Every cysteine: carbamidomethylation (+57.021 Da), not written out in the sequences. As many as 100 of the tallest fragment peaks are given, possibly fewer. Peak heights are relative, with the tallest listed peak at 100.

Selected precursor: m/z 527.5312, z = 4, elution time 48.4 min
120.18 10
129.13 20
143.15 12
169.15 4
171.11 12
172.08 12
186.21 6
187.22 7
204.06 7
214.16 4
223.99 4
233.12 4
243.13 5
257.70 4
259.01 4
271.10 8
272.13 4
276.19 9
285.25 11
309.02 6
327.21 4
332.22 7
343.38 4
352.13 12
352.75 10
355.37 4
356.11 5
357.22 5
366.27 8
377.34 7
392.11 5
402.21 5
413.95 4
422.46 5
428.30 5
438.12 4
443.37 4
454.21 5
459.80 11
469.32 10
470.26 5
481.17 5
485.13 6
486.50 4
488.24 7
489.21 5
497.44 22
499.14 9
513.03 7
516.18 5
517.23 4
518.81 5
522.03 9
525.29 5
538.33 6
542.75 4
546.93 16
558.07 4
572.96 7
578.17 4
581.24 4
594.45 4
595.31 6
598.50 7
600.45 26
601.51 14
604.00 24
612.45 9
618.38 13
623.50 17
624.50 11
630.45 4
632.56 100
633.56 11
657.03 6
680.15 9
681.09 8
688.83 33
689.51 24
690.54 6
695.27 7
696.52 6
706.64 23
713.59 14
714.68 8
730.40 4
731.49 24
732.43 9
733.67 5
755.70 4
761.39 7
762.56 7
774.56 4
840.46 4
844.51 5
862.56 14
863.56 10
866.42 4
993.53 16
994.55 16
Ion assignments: {"Imm-F": 120.18, "y1-H2O+": 129.13, "y2+": 204.06, "b2+": 276.19, "y3+": 332.22, "b7++": 366.27, "b3+": 377.34, "y12+++": 459.80, "y4+": 469.32, "y8++ or y13+++": 497.44, "y9++": 546.93, "y5+": 598.50, "b6-H2O+": 600.45, "y10++": 604.00, "b6+": 618.38, "b12++ or y11-H2O++": 623.50, "y11++": 632.56, "y12++": 688.83, "b7+": 731.49, "b7+ iso1": 732.43, "y6+": 761.39, "y7+": 862.56, "y7+ iso1": 863.56, "y8+": 993.53}
Proposed peptides:
- FKTPSGIIGNVMTYEHKGK - almost certain, 99%
Modifications: none
Molecular formula: C95H151N25O27S
Monoisotopic mass: 2106.0932 Da
Error: +1.2 ppm
Share of listed intensity explained: 45%
Neutral mass: 2106.096 Da

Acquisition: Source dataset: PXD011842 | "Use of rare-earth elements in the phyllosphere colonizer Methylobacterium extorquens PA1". The sample under study is from Methylorubrum extorquens PA1. The sample: strain: PA1; material: bacterial cells; setting: in planta (Arabidopsis thaliana phyllosphere). Peptides were produced with trypsin as the protease. Tandem mass spectra were obtained on Orbitrap Fusion by means of HCD fragmentation. Fragment m/z values are accurate only to about 0.5.